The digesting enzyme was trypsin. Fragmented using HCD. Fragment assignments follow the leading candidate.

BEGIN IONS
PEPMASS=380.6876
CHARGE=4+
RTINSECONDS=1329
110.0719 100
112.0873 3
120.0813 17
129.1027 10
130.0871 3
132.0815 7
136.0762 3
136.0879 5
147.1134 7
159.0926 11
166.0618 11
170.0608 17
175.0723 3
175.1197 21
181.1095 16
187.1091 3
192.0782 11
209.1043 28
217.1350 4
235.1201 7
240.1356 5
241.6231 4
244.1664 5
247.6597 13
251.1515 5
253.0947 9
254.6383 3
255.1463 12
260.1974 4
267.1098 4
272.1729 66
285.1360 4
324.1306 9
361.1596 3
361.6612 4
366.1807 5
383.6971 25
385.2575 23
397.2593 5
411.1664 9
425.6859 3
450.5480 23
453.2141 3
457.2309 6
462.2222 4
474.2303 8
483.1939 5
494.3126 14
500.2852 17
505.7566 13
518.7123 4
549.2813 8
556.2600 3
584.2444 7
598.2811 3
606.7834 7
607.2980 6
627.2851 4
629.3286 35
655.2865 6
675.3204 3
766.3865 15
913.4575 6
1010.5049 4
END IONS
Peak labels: 175.12 [y1 +R]; 272.17 [y2 +P]; 385.26 [y3 +L]; 500.29 [y4 +D]; 629.33 [y5 +E]; 766.39 [y6 +H]; 383.70 [y6^2]; 913.46 [y7 +F]; 457.23 [y7^2]; 1010.50 [y8 +P]; 505.76 [y8^2]; 606.78 [y10^2 +DS]; 675.32 [y11^2 +H]; 450.55 [y11^3]; 474.23 [y12^3 +A]; 255.15 [y2-17]; 598.28 [y10-17^2]; 181.11 [internal-AH-28]; 209.10 [internal-AH]; 253.09 [internal-HD]; 267.11 [internal-HE]; 285.14 [internal-FH]; 324.13 [internal-AHD]; 411.17 [internal-AHDS]; 110.07 [Imm-H]; 112.09 [Imm-R-17]; 120.08 [Imm-F]
Proposed sequence: VAHDSPFHEDLPR, probability 99%
Modifications: none
Elemental formula: C67H98N20O21
Explained intensity: 68%
Backbone bonds with an ion: 11 of 12
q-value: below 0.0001
Neutral mass: 1518.721 Da
Stretches of unproven order: D4-S5